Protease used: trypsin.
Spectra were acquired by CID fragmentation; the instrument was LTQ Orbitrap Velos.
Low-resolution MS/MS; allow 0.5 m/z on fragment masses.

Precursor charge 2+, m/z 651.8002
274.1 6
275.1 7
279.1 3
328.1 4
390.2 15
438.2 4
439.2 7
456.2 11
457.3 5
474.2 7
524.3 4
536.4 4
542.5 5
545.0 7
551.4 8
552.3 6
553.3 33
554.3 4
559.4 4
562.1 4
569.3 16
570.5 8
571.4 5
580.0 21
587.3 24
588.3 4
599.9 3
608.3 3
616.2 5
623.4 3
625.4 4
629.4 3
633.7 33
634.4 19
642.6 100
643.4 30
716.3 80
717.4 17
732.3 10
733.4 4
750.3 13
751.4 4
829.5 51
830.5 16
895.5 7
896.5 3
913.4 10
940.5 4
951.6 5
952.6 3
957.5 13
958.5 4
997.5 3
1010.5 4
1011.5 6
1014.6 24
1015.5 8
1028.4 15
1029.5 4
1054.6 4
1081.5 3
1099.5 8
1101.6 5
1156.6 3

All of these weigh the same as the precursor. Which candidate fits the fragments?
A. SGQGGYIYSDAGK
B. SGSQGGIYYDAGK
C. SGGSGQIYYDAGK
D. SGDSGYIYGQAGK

Best fit: C
b and y ions matched to peaks: 8 for A, 15 for B, 18 for C and 7 for D.

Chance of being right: 99%
Annotated peaks: parent-H2O^2+ at 642.6 | y6 at 716.3 | y7 at 829.5 | y5 at 553.3 | y9 at 1014.6 | b7 at 587.3 | y11^2+ at 580.0 | y6 M+1 at 717.4 | b7-H2O at 569.3 | y7 M+1 at 830.5 | y4 at 390.2 | b10 at 1028.4 | y8 at 957.5 | b8 at 750.3 | b6-H2O at 456.2 | b9 at 913.4 | b8-H2O at 732.3 | y9 M+1 at 1015.5 | b11 at 1099.5 | y10^2+ at 551.4 | b6 at 474.2 | b9-H2O at 895.5 | y3 at 275.1 | b10-NH3 at 1011.5 | y10 at 1101.6 | y8 M+1 at 958.5 | b10 M+1 at 1029.5 | b10-H2O at 1010.5 | a7 at 559.4 | y8-NH3 at 940.5 | b7 M+1 at 588.3 | b5-H2O at 328.1 | b8 M+1 at 751.4 | y5 M+1 at 554.3 | b12 at 1156.6 | y12^2+ at 608.3 | y9-NH3 at 997.5 | b11-H2O at 1081.5